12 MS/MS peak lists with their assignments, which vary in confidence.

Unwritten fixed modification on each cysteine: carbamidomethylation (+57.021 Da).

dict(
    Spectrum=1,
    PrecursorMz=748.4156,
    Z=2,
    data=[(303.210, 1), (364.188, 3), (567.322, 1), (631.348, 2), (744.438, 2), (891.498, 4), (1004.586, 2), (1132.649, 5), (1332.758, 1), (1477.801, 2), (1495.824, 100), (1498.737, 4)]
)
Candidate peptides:
1. YK[+72.0211]QIFLGGVDKR (confidence 0.90)
Modifications: lactylation on K2; Calculated mass: 1494.8195 Da; Error: -1.9 ppm; Taxon: Mus musculus
Fragment assignments: y_2+ +KR = 303.210, y_6+ = 631.348, y_7+ +L = 744.438, y_8+ +F = 891.498, y_9+ +I = 1004.586, y_10+ +Q = 1132.649, y_11+ +K[+72.0211] = 1332.758, b_2+ +YK[+72.0211] = 364.188, p+ = 1495.824

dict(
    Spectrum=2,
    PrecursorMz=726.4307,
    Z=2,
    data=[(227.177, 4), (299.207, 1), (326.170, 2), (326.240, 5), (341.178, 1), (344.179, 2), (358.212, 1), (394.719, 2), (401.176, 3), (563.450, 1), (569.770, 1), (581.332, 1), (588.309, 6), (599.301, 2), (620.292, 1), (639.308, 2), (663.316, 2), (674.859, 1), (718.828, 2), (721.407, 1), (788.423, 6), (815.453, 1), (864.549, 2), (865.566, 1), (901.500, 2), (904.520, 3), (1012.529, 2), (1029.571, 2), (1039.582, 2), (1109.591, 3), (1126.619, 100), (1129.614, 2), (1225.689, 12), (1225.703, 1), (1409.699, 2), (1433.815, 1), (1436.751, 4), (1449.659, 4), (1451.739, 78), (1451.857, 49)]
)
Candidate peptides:
1. IIVPQLK[+72.0211]GEVQR (confidence 0.90)
Modifications: lactylation on K7; Calculated mass: 1450.8508 Da; Error: -2.7 ppm; Taxon: Mus musculus
Fragment assignments: y_5+ = 588.309, y_6+ +K[+72.0211] = 788.423, y_6++ = 394.719, y_7+ +L = 901.500, y_8+ +Q = 1029.571, y_9+ +P = 1126.619, y_10+ +V = 1225.689, b_2+ +II = 227.177, b_3+ +V = 326.240, b_7+ = 864.549, y_8-NH3+ = 1012.529, y_9-NH3+ = 1109.591, p+ = 1451.857

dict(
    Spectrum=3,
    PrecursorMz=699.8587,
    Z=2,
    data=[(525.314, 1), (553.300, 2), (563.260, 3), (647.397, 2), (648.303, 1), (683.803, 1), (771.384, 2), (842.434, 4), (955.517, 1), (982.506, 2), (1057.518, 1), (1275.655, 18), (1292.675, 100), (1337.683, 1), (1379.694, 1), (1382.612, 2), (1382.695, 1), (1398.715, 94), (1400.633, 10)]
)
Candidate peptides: no confident match

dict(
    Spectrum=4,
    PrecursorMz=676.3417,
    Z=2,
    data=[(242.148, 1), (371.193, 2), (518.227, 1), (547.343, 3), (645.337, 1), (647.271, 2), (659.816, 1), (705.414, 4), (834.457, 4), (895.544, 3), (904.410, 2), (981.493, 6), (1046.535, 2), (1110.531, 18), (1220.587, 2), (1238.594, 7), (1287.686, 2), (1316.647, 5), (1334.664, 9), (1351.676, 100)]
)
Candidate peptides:
1. LQEM[+15.9949]ESAVK[+86.0368]SK (confidence 0.90)
Modifications: oxidation on M4 and hydroxyisobutyrylation on K9; Calculated mass: 1350.6701 Da; Error: -0.9 ppm; Taxon: Mus musculus
Fragment assignments: y_4+ = 547.343, y_6+ +SA = 705.414, y_7+ +E = 834.457, y_8+ +M[+15.9949] = 981.493, y_9+ +E = 1110.531, y_10+ +Q = 1238.594, b_2+ +LQ = 242.148, b_3+ +E = 371.193, b_4+ +M[+15.9949] = 518.227, b_5+ +E = 647.271, b_8+ +SAV = 904.410, y_9-CH4SO+ = 1046.535, y_10-H2O+ = 1220.587, p+ = 1351.676

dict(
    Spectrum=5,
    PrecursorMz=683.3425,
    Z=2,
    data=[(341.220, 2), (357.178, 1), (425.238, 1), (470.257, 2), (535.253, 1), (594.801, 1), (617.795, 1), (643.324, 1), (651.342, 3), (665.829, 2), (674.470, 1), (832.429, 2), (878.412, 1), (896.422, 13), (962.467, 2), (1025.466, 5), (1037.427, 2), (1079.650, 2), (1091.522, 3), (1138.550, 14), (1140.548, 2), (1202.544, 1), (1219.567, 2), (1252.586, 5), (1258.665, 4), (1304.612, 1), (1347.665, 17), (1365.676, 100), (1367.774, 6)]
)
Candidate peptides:
1. LNLEK[+86.0368]M[+15.9949]MEQK (confidence 0.80)
2. LNLEK[+86.0368]MM[+15.9949]EQK (confidence 0.05)
The doubt is over which residue is modified.
Taxon: Mus musculus
Fragment assignments for the leading candidate: y_4+ = 535.253, y_6+ +K[+86.0368]M[+15.9949] = 896.422, y_7+ +E = 1025.466, y_8+ +L = 1138.550, y_9+ +N = 1252.586, b_3+ +LNL = 341.220, b_4+ +E = 470.257, b_7+ +K[+86.0368]M[+15.9949]M = 962.467, b_8+ +E = 1091.522, b_9+ +Q = 1219.567, y_6-CH4SO+ = 832.429, y_6-H2O+ = 878.412, y_9-H2O++ = 617.795, b_9-NH3+ = 1202.544, p-CH4SO++ = 651.342, p+ = 1365.676, internal-NLE = 357.178

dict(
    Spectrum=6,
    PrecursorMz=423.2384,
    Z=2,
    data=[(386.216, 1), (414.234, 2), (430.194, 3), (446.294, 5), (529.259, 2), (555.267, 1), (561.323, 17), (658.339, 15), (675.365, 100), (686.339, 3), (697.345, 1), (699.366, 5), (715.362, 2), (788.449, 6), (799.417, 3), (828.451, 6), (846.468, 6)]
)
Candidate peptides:
1. GLNDK[+72.0211]VK (confidence 0.70)
Fragment assignments: y_3+ +K[+72.0211]VK = 446.294, y_4+ +D = 561.323, y_5+ +N = 675.365, y_6+ +L = 788.449, b_6+ = 699.366, y_5-NH3+ = 658.339, y_6-NH3++ = 386.216, p-H2O++ = 414.234, internal-NDK[+72.0211] = 430.194, internal-NDK[+72.0211]V = 529.259

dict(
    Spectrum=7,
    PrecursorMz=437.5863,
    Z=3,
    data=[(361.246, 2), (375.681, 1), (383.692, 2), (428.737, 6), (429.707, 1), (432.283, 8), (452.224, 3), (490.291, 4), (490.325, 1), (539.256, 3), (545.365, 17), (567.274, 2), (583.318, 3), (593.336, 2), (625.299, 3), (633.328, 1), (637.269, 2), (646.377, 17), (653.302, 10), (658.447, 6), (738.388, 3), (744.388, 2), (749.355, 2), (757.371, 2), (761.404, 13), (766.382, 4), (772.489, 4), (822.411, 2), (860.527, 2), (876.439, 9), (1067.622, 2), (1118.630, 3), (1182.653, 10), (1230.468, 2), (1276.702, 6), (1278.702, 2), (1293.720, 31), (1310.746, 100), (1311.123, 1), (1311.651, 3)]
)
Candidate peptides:
1. KDAHSNLLAK[+86.0368]K (confidence 0.90)
Modifications: hydroxyisobutyrylation on K10; Calculated mass: 1309.7354 Da; Error: +1.3 ppm; Taxon: Mus musculus
Fragment assignments: y_2+ +K[+86.0368]K = 361.246, y_3+ +A = 432.283, y_4+ +L = 545.365, y_5+ +L = 658.447, y_6+ +N = 772.489, y_9+ +AHS = 1067.622, y_10+ +D = 1182.653, b_4+ = 452.224, b_5+ +S = 539.256, b_6+ +N = 653.302, b_7+ +L = 766.382, b_7++ = 383.692, y_8-NH3++ = 490.291, y_10-NH3++ = 583.318, b_7-NH3+ = 749.355, a_7+ = 738.388, p+ = 1310.746

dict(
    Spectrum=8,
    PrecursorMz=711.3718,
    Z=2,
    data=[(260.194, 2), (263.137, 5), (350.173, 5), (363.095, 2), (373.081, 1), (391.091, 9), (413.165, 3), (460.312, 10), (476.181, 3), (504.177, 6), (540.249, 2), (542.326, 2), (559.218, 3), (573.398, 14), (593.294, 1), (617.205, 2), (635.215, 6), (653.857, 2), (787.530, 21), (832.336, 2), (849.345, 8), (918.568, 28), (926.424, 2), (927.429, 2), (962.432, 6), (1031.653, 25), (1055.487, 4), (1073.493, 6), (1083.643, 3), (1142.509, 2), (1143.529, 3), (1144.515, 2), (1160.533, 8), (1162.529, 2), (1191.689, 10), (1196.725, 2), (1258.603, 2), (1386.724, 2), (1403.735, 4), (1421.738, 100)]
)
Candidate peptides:
1. DDCLMK[+86.0368]LSILK (confidence 0.90)
Modifications: hydroxyisobutyrylation on K6; Calculated mass: 1420.7306 Da; Error: -1.1 ppm; Taxon: Mus musculus
Fragment assignments: y_2+ +LK = 260.194, y_4+ +SI = 460.312, y_5+ +L = 573.398, y_6+ +K[+86.0368] = 787.530, y_7+ +M = 918.568, y_8+ +L = 1031.653, y_9+ +C = 1191.689, y_10++ +D = 653.857, b_3+ +DDC = 391.091, b_4+ +L = 504.177, b_5+ +M = 635.215, b_6+ +K[+86.0368] = 849.345, b_7+ +L = 962.432, b_3-H2O+ = 373.081, b_5-H2O+ = 617.205, b_10-NH3+ = 1258.603, a_3+ = 363.095, a_4+ = 476.181, p+ = 1421.738

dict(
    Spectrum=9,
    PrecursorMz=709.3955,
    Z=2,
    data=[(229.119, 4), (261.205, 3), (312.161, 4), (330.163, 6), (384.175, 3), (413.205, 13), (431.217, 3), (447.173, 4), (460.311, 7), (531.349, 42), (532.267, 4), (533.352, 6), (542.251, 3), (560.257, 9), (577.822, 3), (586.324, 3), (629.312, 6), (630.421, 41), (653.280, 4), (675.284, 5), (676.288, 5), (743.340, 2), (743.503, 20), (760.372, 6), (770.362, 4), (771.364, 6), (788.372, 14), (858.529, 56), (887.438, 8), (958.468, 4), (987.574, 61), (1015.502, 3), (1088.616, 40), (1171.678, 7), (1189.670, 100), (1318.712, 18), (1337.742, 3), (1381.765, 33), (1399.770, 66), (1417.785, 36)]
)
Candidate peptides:
1. VETTEDLVAK[+72.0211]LK (confidence 0.90)
Modifications: lactylation on K10; Calculated mass: 1416.7712 Da; Error: +3.7 ppm; Taxon: Mus musculus
Fragment assignments: y_3+ +K[+72.0211]LK = 460.311, y_4+ +A = 531.349, y_5+ +V = 630.421, y_6+ +L = 743.503, y_7+ +D = 858.529, y_8+ +E = 987.574, y_9+ +T = 1088.616, y_10+ +T = 1189.670, y_11+ +E = 1318.712, b_2+ +VE = 229.119, b_3+ +T = 330.163, b_4+ +T = 431.217, b_5+ +E = 560.257, b_6+ +D = 675.284, b_7+ +L = 788.372, b_8+ +V = 887.438, b_9+ +A = 958.468, b_4-H2O+ = 413.205, b_5-H2O+ = 542.251, b_7-H2O+ = 770.362, a_7+ = 760.372, p+ = 1417.785, internal-TTED = 447.173

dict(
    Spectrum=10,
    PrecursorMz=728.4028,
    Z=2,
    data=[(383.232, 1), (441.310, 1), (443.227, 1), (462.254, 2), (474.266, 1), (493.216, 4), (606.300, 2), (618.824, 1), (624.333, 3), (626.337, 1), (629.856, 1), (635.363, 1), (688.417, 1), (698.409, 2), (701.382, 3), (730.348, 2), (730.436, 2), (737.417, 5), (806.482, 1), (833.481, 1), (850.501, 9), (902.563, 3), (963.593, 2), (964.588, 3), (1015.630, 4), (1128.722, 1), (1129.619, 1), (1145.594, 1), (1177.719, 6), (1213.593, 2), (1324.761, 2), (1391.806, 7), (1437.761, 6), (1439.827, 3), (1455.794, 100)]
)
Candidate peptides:
1. MM[+15.9949]K[+86.0368]LIINSLYK (confidence 0.70)
2. M[+15.9949]MK[+86.0368]LIINSLYK (confidence 0.15)
The doubt is over which residue is modified.
Taxon: Mus musculus
Fragment assignments for the leading candidate: y_5+ = 624.333, y_6+ +I = 737.417, y_7+ +I = 850.501, y_8+ +L = 963.593, y_9+ +K[+86.0368] = 1177.719, y_10+ +M[+15.9949] = 1324.761, b_3+ +MM[+15.9949]K[+86.0368] = 493.216, b_4+ +L = 606.300, y_7-NH3+ = 833.481, b_5-H2O+ = 701.382, b_9-NH3+ = 1129.619, p+ = 1455.794, internal-K[+86.0368]LI = 441.310

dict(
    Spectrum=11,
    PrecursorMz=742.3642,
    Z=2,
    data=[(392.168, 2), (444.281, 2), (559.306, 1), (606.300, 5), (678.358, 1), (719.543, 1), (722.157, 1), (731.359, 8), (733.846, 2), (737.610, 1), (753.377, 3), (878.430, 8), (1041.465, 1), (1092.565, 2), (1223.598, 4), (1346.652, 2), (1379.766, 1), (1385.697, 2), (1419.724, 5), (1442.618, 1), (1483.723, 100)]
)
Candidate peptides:
1. M[+15.9949]LMK[+86.0368]FGDDPVTK (confidence 0.85)
Modifications: oxidation on M1 and hydroxyisobutyrylation on K4; Calculated mass: 1482.7098 Da; Error: +2.7 ppm
Fragment assignments: y_4+ = 444.281, y_5+ +D = 559.306, y_7+ +GD = 731.359, y_8+ +F = 878.430, y_9+ +K[+86.0368] = 1092.565, y_10+ +M = 1223.598, b_3+ +M[+15.9949]LM = 392.168, b_4+ +K[+86.0368] = 606.300, b_5+ +F = 753.377, p-NH3++ = 733.846, p+ = 1483.723

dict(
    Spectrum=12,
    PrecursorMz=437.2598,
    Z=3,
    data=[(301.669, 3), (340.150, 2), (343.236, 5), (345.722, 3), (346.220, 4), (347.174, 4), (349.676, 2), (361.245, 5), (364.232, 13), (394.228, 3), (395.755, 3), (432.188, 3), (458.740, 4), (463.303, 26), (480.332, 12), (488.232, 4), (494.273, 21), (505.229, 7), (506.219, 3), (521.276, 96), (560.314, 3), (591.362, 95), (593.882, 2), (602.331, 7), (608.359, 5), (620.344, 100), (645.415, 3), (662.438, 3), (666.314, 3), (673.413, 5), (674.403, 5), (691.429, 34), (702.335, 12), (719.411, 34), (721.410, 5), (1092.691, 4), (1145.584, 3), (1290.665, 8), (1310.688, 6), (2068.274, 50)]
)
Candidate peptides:
1. LHIVQVVCK[+86.0368]K (confidence 0.80)
2. LHIVQVVCKK[+86.0368] (confidence 0.05)
The doubt is over which residue is modified.
Taxon: Mus musculus
Fragment assignments for the leading candidate: y_2+ +K[+86.0368]K = 361.245, y_3+ +C = 521.276, y_4+ +V = 620.344, y_5+ +V = 719.411, b_3+ +LHI = 364.232, b_4+ +V = 463.303, b_5+ +Q = 591.362, b_6++ +V = 345.722, y_2-H2O+ = 343.236, y_4-H2O+ = 602.331

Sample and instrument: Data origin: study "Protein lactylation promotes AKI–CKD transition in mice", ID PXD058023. The biological source of the sample is Mus musculus. The digestion used trypsin. MS used: timsTOF Pro. Fragment m/z values are singly charged equivalents where a charge could be assigned, and as recorded otherwise.